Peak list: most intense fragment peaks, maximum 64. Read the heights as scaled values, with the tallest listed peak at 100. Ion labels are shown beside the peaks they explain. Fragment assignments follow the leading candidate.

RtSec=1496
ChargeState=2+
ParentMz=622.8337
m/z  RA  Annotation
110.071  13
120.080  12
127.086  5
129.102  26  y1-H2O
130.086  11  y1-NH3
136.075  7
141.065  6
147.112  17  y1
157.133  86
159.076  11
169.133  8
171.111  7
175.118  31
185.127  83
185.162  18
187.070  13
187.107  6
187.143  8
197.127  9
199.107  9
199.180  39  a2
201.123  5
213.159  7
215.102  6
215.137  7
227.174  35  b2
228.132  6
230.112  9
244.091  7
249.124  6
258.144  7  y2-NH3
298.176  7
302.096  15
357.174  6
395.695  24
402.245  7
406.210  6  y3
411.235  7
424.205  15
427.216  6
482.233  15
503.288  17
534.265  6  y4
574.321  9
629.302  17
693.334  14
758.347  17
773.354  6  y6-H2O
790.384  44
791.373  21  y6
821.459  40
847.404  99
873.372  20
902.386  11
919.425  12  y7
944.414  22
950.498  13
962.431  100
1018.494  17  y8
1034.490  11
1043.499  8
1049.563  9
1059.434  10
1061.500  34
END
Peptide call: LLVQEQQMQK
Match confidence: 0.99
Also possible: none
PTMs: none; Explained intensity: 17%; Species: Homo sapiens; Measured neutral mass: 1243.653 Da; Residues the ladder does not order: E5-Q6, M8-Q9
Likely interfering peptide: ADDADEFGYSR [z=2] - y1 175.118, b2 187.070, b3 302.096, y4 482.233, y5 629.302, y6 758.347, y7 873.372, y9 1059.434

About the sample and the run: The sample originates from Homo sapiens. Conditions of this sample: strain: A549; material: cell lysate immunoprecipitate; extract: anti-FLAG immunoprecipitation. The protein sample was treated with trypsin for digestion. Run on Orbitrap Exploris 480, fragmented with HCD.